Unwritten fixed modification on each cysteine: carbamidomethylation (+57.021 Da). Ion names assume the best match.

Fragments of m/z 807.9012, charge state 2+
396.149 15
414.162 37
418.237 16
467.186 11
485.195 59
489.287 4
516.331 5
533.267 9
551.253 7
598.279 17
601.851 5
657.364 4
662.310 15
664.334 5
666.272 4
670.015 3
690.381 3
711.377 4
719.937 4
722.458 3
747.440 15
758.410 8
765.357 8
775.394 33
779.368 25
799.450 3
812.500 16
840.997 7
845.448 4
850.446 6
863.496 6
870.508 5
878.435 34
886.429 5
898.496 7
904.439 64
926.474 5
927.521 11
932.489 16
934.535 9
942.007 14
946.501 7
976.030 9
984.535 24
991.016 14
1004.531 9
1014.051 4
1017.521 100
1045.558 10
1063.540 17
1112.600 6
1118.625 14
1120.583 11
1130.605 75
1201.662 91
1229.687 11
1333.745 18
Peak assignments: y9 1017.521, y10 1130.605, y8 904.439, b4 485.195, b3 414.162, y7 775.394, b5 598.279, y4 418.237, b3-H2O 396.149, y6 662.310, b4-H2O 467.186, y5 533.267, y10-H2O 1112.600, y8-H2O 886.429, b6 711.377
Peptide call: (fo)-EQQALLELEDTAAR 0.90
Elemental formula: C67H111N19O27 | Calculated monoisotopic mass: 1613.7897 Da | Share of listed intensity explained: 49% | Measured neutral mass: 1613.788 Da

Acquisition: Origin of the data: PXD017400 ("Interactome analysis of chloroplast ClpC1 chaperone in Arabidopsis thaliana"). Source species: Arabidopsis thaliana. Conditions of this sample: material: rosette leaf, StrepTactin affinity eluate. The digestion used trypsin. Instrument for these spectra: Q Exactive.